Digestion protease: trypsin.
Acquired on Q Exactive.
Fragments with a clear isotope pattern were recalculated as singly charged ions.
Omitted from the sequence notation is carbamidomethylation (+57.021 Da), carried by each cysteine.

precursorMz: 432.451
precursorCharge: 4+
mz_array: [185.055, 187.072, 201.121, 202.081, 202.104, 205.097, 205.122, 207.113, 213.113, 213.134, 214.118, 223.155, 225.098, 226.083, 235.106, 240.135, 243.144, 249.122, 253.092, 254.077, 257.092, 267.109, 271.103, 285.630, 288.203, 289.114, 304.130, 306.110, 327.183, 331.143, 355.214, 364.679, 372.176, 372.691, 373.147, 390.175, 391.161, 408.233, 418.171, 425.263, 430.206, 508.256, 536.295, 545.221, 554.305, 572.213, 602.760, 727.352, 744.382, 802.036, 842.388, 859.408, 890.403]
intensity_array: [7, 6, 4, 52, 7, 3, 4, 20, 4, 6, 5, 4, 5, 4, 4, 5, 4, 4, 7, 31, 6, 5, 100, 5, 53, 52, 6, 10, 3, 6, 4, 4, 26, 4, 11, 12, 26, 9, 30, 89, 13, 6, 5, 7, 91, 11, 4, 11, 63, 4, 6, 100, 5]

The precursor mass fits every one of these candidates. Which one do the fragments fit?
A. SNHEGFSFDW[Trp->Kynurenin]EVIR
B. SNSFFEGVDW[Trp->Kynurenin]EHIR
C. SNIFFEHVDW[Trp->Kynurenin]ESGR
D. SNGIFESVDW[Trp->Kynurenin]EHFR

It is B, SNSFFEGVDW[Trp->Kynurenin]EHIR. Tally of matched b and y ions: 2 for A, 11 for B, 1 for C and 1 for D.

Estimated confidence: 90%
What each peak is: 271.103: b3-18, 859.408: y6, 554.305: y4, 425.263: y3, 744.382: y5, 288.203: y2, 202.081: b2, 289.114: b3, 418.171: b4-18, 207.113: internal-SF-28, 430.206: y6^2+, 727.352: y5-17, 572.213: internal-DW[Trp->Kynurenin]EH, 306.110: internal-DW[Trp->Kynurenin], 408.233: y3-17, 185.055: b2-17, 187.072: internal-EG, 213.134: y3^2+, 842.388: y6-17, 508.256: y8^2+, 536.295: y4-18, 267.109: internal-EH, 372.691: y5^2+, 235.106: internal-SF